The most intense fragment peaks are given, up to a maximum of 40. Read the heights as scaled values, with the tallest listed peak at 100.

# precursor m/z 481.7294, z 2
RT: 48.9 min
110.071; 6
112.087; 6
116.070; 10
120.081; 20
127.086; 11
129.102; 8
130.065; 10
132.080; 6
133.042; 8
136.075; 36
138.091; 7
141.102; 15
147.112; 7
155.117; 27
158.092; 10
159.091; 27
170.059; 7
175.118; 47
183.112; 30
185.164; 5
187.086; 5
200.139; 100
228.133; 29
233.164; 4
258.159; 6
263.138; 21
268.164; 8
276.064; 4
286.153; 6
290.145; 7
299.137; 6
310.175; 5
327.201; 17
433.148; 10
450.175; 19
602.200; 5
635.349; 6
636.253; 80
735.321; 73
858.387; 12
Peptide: NLVWC(+57.02)DR (99%)
Modifications: carbamidomethylation on C5; Monoisotopic mass: 961.4440 Da; Share of listed intensity explained: 62%; From protein: Fibronectin type III domain containing protein (Bm4801, A0A4E9F3V9); Location: 3655-3661; Taxon: Brugia malayi
Annotated peaks:
110.071; 6 [?]
112.087; 6 [immonium R-NH3]
116.070; 10 [?]
120.081; 20 [?]
127.086; 11 [?]
129.102; 8 [?]
130.065; 10 [?]
132.080; 6 [?]
133.042; 8 [immonium C(cam)]
136.075; 36 [?]
138.091; 7 [?]
141.102; 15 [?]
147.112; 7 [?]
155.117; 27 [?]
158.092; 10 [y1-NH3]
159.091; 27 [immonium W]
170.059; 7 [?]
175.118; 47 [y1]
183.112; 30 [?]
185.164; 5 [?]
187.086; 5 [?]
200.139; 100 [a2]
228.133; 29 [b2]
233.164; 4 [?]
258.159; 6 [int VW-CO]
263.138; 21 [?]
268.164; 8 [?]
276.064; 4 [int C(+57.02)D]
286.153; 6 [int VW]
290.145; 7 [y2]
299.137; 6 [?]
310.175; 5 [b3-NH3]
327.201; 17 [b3]
433.148; 10 [y3-NH3]
450.175; 19 [y3]
602.200; 5 [?]
635.349; 6 [?]
636.253; 80 [y4]
735.321; 73 [y5]
858.387; 12 [?]

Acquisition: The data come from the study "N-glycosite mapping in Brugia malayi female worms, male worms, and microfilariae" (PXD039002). Organism: Brugia malayi. Peptides were produced with trypsin as the protease. Fragmentation was carried out by HCD, with Q Exactive as the instrument.